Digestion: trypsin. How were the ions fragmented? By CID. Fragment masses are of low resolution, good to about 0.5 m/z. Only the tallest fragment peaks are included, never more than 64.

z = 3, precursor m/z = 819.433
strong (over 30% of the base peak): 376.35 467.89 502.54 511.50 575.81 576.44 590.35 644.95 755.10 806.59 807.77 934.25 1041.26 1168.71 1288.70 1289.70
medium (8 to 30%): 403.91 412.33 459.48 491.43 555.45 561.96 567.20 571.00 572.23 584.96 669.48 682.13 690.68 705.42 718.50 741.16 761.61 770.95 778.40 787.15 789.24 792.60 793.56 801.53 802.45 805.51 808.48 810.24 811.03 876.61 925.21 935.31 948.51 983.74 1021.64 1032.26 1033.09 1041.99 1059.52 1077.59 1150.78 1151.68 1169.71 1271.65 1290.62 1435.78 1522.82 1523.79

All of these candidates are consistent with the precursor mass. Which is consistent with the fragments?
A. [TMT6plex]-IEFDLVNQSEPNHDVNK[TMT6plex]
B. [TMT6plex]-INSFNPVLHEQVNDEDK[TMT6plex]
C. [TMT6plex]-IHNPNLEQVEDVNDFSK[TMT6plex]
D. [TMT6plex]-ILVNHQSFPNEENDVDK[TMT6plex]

D; [TMT6plex]-ILVNHQSFPNEENDVDK[TMT6plex]. Match counts for b and y ions: 6 for A, 9 for B, 5 for C and 27 for D.

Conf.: 99%
Annotation: y1 376.35; b5²⁺ 403.91; b6²⁺ 467.89; y2 491.43; b7²⁺ 511.50; b3 555.45; b8²⁺ 584.96; y3 590.35; y9²⁺ 644.95; b4 669.48; b10²⁺ 690.68; y4 705.42; y10²⁺ 718.50; b11²⁺ 755.10; y5-H2O 801.53; b5 806.59; b13²⁺ 876.61; b14-H2O²⁺ 925.21; b14²⁺ 934.25; y6 948.51; b15²⁺ 983.74; b7 1021.64; b16-H2O²⁺ 1032.26; b16²⁺ 1041.26; y7-H2O 1059.52; y7 1077.59; b8 1168.71; b8 M+1 1169.71; y9-NH3 1271.65; y9 1288.70; y9 M+1 1289.70; y10 1435.78; y11 1522.82; y11 M+1 1523.79